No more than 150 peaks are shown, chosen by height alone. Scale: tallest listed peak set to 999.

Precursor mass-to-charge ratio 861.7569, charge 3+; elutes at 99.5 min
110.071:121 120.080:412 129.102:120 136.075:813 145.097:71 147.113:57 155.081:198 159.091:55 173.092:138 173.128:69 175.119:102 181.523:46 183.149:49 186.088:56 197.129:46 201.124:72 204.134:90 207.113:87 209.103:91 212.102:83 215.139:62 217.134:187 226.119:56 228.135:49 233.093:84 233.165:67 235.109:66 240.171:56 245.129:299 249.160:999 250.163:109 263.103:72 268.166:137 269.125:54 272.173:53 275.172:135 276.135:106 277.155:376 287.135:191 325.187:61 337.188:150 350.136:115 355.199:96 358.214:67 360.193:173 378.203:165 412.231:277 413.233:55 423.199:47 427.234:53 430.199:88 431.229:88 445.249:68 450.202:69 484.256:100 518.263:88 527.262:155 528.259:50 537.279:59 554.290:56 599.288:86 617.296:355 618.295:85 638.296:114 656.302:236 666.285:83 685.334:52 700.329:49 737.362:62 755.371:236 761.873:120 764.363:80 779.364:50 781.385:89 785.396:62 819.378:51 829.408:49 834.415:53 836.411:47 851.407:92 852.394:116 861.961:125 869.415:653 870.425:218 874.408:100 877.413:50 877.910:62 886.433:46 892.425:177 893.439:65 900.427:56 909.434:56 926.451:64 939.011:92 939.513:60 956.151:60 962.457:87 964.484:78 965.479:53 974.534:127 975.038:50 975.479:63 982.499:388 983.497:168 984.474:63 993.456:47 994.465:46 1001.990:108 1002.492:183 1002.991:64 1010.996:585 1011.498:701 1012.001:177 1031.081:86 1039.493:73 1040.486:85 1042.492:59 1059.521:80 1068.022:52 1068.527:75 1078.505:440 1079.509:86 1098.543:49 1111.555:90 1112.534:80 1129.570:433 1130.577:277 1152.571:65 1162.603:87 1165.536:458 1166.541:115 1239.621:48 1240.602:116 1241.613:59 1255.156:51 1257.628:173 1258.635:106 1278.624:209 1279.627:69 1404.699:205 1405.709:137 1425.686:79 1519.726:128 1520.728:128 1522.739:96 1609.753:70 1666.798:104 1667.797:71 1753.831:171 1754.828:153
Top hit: YITANPGLSFDFQFINVEDHAGK 0.99
PTMs: none
Molecular formula: C119H171N29O36
Precursor mass error: +1.8 ppm
Intensity explained: 68%
Backbone bonds with an ion: 19 of 22
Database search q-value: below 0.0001
From protein: Aquarius, putative (TGME49_314410, S8G2P7)
Location: 1664-1686
Taxon: Toxoplasma gondii
Measured neutral mass: 2582.249 Da
Fragment annotation:
110.071 → imm H
120.080 → imm F
129.102 → y1-H2O
136.075 → imm Y
145.097 → int TA-CO
147.113 → y1
155.081 → int PG
173.092 → int TA
173.128 → int LS-CO
186.088 → int AN
197.129 → int IT-H2O
201.124 → int LS
204.134 → y2
207.113 → int SF-CO
209.103 → int HA
212.102 → int NP
215.139 → int IT
228.135 → int IN
235.109 → int SF
249.160 → a2
250.163 → a2 isotope
263.103 → int FD
268.166 → int PGL
269.125 → int NPG
275.172 → y3
276.135 → int FQ
277.155 → b2
287.135 → int TAN
350.136 → int SFD
355.199 → int PGLS
360.193 → b3-H2O
378.203 → b3
412.231 → y4
413.233 → y4 isotope
431.229 → b4-H2O
527.262 → y5
617.296 → int PGLSFD
618.295 → int PGLSFD isotope
638.296 → y6-H2O
656.302 → y6
700.329 → b7-NH3
737.362 → y7-H2O
755.371 → y7
851.407 → y8-H2O
852.394 → y8-NH3
869.415 → y8
870.425 → y8 isotope
877.413 → y15++
877.910 → y15++ isotope
964.484 → y9-H2O
965.479 → y9-H2O isotope
982.499 → y9
983.497 → y9 isotope
1001.990 → y18-H2O++
1002.492 → y18-NH3++
1002.991 → y18-NH3++ isotope
1010.996 → y18++
1011.498 → y18++ isotope
1012.001 → y18++ 2nd isotope
1068.022 → y19++
1068.527 → y19++ isotope
1111.555 → y10-H2O
1112.534 → y10-NH3
1129.570 → y10
1130.577 → y10 isotope
1239.621 → y11-H2O
1240.602 → y11-NH3
1241.613 → y11-NH3 isotope
1257.628 → y11
1258.635 → y11 isotope
1404.699 → y12
1405.709 → y12 isotope
1519.726 → y13
1520.728 → y13 isotope
1666.798 → y14
1667.797 → y14 isotope
1753.831 → y15
1754.828 → y15 isotope

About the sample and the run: Species of origin: Toxoplasma gondii ME49. The digestion used trypsin. Instrument of acquisition: Orbitrap Eclipse.